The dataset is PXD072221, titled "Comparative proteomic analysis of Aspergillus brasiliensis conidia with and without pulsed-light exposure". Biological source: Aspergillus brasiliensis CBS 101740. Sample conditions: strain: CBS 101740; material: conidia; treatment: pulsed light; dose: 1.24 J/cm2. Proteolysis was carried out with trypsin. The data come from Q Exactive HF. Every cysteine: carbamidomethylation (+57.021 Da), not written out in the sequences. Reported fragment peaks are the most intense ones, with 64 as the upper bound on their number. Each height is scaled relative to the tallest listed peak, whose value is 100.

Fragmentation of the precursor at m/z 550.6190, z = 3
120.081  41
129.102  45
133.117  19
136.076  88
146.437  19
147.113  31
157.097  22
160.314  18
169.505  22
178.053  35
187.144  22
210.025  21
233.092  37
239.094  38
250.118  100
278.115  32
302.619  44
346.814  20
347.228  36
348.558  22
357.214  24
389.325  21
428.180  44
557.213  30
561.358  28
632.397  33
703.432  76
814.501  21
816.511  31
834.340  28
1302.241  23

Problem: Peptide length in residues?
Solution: 15 residues.

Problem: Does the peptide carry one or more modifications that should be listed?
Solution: No, none.

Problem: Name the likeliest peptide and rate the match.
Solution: {"NYPSNEEIAATLLSK": 0.99}

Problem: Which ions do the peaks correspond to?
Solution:
| m/z | ion |
|---|---|
| 129.102 | y_1-H2O |
| 136.076 | imm. Y |
| 147.113 | y_1 |
| 250.118 | a_2 |
| 278.115 | b_2 |
| 347.228 | y_3 |
| 357.214 | IAAT internal |
| 428.180 | PSNE internal |
| 561.358 | y_5 |
| 632.397 | y_6 |
| 703.432 | y_7 |
| 816.511 | y_8 |

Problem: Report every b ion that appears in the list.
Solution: b2.

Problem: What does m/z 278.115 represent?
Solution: That's b_2 at m/z 278.115, in other words the first 2 residues (NY), charge 1+.

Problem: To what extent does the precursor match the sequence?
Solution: Against the calculated m/z of 550.6175, the error is +2.6 ppm.